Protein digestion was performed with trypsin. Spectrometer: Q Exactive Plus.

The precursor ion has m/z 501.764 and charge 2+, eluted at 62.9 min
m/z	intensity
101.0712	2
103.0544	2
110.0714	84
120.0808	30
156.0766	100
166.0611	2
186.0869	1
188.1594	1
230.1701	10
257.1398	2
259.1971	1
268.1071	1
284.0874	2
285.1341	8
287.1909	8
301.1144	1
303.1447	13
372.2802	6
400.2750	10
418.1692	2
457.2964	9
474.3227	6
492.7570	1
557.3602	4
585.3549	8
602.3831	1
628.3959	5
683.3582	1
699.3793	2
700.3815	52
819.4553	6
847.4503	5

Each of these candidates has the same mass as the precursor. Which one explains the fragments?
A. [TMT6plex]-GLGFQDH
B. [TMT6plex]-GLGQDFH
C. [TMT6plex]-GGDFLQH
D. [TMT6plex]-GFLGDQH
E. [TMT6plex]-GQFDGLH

Candidate B, [TMT6plex]-GLGQDFH. b and y ions with a match: 5 for A, 9 for B, 3 for C, 4 for D and 3 for E.

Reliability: high
Assignments:
101.0712  imm(Q)
110.0714  imm(H)
120.0808  imm(F)
156.0766  y1
186.0869  internal GQ
230.1701  cleaved tag
259.1971  a1
285.1341  y2-H2O
287.1909  b1
301.1144  internal GQD
303.1447  y2
372.2802  a2
400.2750  b2
418.1692  y3
457.2964  b3
492.7570  precursor-H2O^2+
557.3602  a4
585.3549  b4
683.3582  b5-NH3
700.3815  b5
819.4553  a6
847.4503  b6